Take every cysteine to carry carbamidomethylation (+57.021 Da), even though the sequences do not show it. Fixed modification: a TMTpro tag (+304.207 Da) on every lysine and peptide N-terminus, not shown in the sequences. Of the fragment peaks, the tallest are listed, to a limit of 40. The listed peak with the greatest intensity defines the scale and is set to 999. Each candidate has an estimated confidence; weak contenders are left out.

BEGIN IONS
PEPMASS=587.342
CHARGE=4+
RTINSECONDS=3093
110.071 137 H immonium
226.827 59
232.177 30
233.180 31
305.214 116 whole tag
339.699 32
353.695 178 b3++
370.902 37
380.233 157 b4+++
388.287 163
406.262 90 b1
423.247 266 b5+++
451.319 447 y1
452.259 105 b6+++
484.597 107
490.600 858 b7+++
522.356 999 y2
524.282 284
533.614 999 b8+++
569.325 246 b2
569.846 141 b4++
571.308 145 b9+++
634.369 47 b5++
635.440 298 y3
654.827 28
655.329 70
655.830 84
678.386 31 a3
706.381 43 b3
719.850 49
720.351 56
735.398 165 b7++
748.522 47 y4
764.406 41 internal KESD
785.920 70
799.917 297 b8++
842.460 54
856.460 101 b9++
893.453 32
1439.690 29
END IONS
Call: TYHKESDELIAK (confidence 0.99)
Modified residues: only the fixed ones; Molecular formula: C87[13C]21H175N19[15N]6O31; Monoisotopic mass: 2345.3412 Da; Share of listed intensity explained: 83%; Cleavages seen: 11 of 11; Order not fixed by the main ion series: none

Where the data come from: The enzyme used for digestion was trypsin. Instrument: Orbitrap Fusion Lumos.